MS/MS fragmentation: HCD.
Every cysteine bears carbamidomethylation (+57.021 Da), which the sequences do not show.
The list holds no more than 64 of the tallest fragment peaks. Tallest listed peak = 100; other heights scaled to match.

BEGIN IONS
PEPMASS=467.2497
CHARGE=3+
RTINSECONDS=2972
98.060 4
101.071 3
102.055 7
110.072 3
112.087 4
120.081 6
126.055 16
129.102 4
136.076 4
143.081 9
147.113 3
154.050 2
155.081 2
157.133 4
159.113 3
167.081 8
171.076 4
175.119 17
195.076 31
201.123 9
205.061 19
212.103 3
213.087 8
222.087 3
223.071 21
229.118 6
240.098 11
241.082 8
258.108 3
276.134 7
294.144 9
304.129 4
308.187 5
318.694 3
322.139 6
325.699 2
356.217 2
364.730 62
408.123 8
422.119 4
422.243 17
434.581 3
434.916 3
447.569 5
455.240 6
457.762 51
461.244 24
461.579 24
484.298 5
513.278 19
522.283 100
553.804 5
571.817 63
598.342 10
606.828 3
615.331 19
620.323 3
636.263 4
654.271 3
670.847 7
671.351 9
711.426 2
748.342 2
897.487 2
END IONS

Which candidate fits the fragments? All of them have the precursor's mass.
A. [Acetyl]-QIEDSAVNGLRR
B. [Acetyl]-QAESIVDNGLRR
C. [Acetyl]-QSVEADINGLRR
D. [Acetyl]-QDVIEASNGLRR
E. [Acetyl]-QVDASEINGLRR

C
For the b and y ions, the match counts are 4 for A, 4 for B, 10 for C, 4 for D and 5 for E.

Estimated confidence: almost certain
Assignments: imm. Q (101.071), imm. E (102.055), imm. R-17 (112.087), a1 (143.081), b1 (171.076), y1 (175.119), internal VE-28 (201.123), internal VE (229.118), b2-18 (240.098), b2-17 (241.082), b2 (258.108), y5(2+) (308.187), y6-17(2+) (356.217), y6(2+) (364.730), y7(2+) (422.243), y8(2+) (457.762), p-18(3+) (461.244), p-18(3+)+i (461.579), y4-17 (484.298), y9-18(2+) (513.278), y9(2+) (522.283), y10(2+) (571.817), y5-17 (598.342), y11(2+) (615.331), b6-18 (654.271), y6-17 (711.426), y8-17 (897.487)